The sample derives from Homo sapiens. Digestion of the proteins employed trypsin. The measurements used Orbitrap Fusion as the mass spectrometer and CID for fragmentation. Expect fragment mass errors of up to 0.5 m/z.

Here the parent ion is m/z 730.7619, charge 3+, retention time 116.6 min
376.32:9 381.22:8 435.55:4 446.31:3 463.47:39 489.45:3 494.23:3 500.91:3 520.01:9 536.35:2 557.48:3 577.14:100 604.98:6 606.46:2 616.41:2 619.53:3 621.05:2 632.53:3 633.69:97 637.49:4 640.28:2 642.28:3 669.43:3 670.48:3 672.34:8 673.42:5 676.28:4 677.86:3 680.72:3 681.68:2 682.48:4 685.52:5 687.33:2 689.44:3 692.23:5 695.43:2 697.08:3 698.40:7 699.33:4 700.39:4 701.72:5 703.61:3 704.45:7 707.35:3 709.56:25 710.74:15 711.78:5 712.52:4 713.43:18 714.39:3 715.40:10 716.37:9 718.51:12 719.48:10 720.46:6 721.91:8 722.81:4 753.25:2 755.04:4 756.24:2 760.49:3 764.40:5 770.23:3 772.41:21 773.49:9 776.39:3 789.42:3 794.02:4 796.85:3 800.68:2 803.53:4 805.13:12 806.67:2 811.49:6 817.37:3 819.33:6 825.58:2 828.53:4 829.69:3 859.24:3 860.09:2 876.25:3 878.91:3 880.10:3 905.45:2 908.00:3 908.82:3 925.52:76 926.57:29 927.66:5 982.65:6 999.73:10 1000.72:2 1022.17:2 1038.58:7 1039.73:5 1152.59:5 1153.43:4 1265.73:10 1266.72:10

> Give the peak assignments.
- 446.31: y4
- 672.34: y6 +PE
- 828.53: y8 +VG
- 925.52: y9 +P
- 463.47: y9^2
- 1038.58: y10 +I
- 520.01: y10^2
- 772.41: b6
- 982.65: b8 +PI
- 1152.59: b9 +K(ac)
- 577.14: b9^2
- 1265.73: b10 +I
- 633.69: b10^2
- 999.73: b18-H2O^2
- 673.42: y6 iso1
- 773.49: b6 iso1
- 829.69: y8 iso1
- 926.57: y9 iso1
- 1039.73: y10 iso1
- 1153.43: b9 iso1
- 1266.72: b10 iso1

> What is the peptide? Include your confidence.
  (tmt)-VLDSGAPIK(ac)IPVGPETLGR, 99%